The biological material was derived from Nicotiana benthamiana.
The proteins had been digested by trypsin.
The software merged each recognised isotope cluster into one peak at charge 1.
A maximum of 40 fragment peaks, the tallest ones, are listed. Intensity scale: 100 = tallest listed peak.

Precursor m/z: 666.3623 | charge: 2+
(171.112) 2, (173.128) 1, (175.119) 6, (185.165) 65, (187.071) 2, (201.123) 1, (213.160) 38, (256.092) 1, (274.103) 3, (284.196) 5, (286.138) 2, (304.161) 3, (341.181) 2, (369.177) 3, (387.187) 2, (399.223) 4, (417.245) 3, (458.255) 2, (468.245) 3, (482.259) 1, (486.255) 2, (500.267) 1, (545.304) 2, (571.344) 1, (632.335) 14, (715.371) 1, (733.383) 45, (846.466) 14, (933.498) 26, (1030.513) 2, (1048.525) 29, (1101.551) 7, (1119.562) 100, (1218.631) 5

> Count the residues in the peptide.
Number of residues: 13.

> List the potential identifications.
LGDTVLTSAGELR - 99%

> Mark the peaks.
{"b2": 171.112, "y1": 175.119, "GDT-H2O internal": 256.092, "GDT internal": 274.103, "b3": 286.138, "b4-H2O": 369.177, "b4": 387.187, "y3": 417.245, "b5-H2O": 468.245, "b5": 486.255, "y5": 545.304, "y6": 632.335, "y7-H2O": 715.371, "y7": 733.383, "y8": 846.466, "y12": 1218.631}

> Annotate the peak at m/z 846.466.
m/z 846.466 is assigned as y8, that is, the last 8 residues (LTSAGELR), charge 1+.

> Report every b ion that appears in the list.
b2, b3, b4 and b5.

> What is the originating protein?
Uncharacterized protein LOC104235219 (LOC104235219, A0A1U7X8Q3, Nicotiana sylvestris), residues 231 to 243.